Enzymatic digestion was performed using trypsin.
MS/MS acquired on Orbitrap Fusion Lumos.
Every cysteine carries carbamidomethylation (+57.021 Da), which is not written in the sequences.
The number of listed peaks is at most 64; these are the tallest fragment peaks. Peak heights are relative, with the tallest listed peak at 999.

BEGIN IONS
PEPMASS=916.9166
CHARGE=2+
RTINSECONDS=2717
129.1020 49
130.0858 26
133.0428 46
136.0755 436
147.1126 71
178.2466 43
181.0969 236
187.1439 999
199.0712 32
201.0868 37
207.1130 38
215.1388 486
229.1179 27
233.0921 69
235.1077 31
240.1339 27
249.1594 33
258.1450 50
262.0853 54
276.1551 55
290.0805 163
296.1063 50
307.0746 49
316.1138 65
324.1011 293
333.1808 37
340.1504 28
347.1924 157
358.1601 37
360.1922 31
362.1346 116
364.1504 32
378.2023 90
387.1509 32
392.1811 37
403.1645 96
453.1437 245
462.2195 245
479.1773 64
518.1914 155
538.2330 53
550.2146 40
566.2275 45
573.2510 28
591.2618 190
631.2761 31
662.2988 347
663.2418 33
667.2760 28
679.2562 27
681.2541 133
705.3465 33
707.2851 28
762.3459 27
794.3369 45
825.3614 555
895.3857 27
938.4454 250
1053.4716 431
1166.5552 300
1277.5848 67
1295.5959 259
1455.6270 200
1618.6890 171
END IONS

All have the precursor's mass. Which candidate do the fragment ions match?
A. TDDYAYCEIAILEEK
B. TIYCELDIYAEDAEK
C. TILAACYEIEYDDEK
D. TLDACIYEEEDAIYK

The answer is B. Matched b and y ions per candidate: 2 for A, 18 for B, 4 for C and 3 for D.

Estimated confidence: very strong
Matched peaks: y1-H2O+ (129.1020), y1-NH3+ (130.0858), imm(C(cam)) (133.0428), imm(Y) (136.0755), y1+ (147.1126), a2+ (187.1439), int(AE) (201.0868), int(YA-CO) (207.1130), b2+ (215.1388), int(LD) (229.1179), int(YA) (235.1077), y2-H2O+ (258.1450), int(CE-CO) (262.0853), y2+ (276.1551), int(CE) (290.0805), int(YC-CO) (296.1063), int(AED) (316.1138), int(YC) (324.1011), int(ELD-H2O) (340.1504), y3+ (347.1924), int(ELD) (358.1601), b3-H2O+ (360.1922), int(YAE) (364.1504), b3+ (378.2023), int(AEDA) (387.1509), int(DIY) (392.1811), int(CEL) (403.1645), int(YCE) (453.1437), y4+ (462.2195), int(YAED) (479.1773), int(CELD) (518.1914), b4+ (538.2330), int(IYCE) (566.2275), y5-H2O+ (573.2510), y5+ (591.2618), y6+ (662.2988), b5+ (667.2760), b6-H2O+ (762.3459), y7+ (825.3614), b7+ (895.3857), y8+ (938.4454), y9+ (1053.4716), y10+ (1166.5552), y11-H2O+ (1277.5848), y11+ (1295.5959), y12+ (1455.6270), y13+ (1618.6890)